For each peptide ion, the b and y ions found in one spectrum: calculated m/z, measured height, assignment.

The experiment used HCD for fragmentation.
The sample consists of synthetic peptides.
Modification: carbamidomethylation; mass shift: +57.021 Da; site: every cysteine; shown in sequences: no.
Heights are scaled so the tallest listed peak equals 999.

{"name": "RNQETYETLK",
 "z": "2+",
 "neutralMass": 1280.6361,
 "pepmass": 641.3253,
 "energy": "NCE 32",
 "peak_list": [[147.113, 729, "y1"], [260.197, 290, "y2"], [361.245, 300, "y3"], [490.287, 110, "y4"], [528.253, 240, "b4"], [629.300, 390, "b5"], [792.363, 470, "b6"], [921.406, 999, "b7"], [1022.454, 819, "b8"], [1135.538, 490, "b9"]]}

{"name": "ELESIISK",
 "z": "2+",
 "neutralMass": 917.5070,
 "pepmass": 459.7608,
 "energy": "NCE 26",
 "peak_list": [[147.113, 190, "y1"], [234.145, 999, "y2"], [243.134, 130, "b2"], [338.697, 10, "y6(2+)"], [347.229, 749, "y3"], [395.239, 40, "y7(2+)"], [459.209, 30, "b4"], [460.313, 270, "y4"], [547.345, 999, "y5"], [676.388, 979, "y6"], [789.472, 60, "y7"]]}

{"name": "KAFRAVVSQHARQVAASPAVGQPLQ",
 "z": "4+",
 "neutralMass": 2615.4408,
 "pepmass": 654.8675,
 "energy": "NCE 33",
 "peak_list": [[147.076, 999, "y1"], [260.160, 190, "y2"], [357.213, 739, "y3"], [386.745, 10, "b7(2+)"], [493.948, 20, "b13(3+)"], [494.290, 30, "b9(2+)"], [526.971, 70, "b14(3+)"], [550.650, 110, "b15(3+)"], [562.820, 20, "b10(2+)"], [574.329, 210, "b16(3+)"], [598.338, 80, "b11(2+)"], [603.339, 529, "b17(3+)"], [635.690, 210, "b18(3+)"], [659.369, 679, "b19(3+)"], [676.389, 20, "b12(2+)"], [692.392, 110, "b20(3+)"], [711.397, 110, "y14(2+)"], [712.399, 20, "y7"], [740.418, 20, "b13(2+)"], [754.086, 40, "b22(3+)"], [772.483, 10, "b7"], [786.436, 30, "b23(3+)"], [789.952, 70, "b14(2+)"], [809.452, 10, "y8"], [825.471, 120, "b15(2+)"], [860.990, 280, "b16(2+)"], [904.506, 549, "b17(2+)"], [953.032, 20, "b18(2+)"], [988.550, 769, "b19(2+)"], [1038.085, 80, "b20(2+)"], [1066.595, 220, "b21(2+)"], [1130.625, 110, "b22(2+)"]]}

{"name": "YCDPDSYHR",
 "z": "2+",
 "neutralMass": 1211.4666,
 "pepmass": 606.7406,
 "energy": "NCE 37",
 "peak_list": [[175.119, 200, "y1"], [312.178, 80, "y2"], [324.101, 90, "b2"], [387.680, 130, "y6(2+)"], [439.128, 60, "b3"], [445.194, 20, "y7(2+)"], [475.241, 30, "y3"], [525.209, 10, "y8(2+)"], [562.273, 480, "y4"], [677.300, 120, "y5"], [774.353, 999, "y6"], [889.380, 170, "y7"], [1049.411, 90, "y8"]]}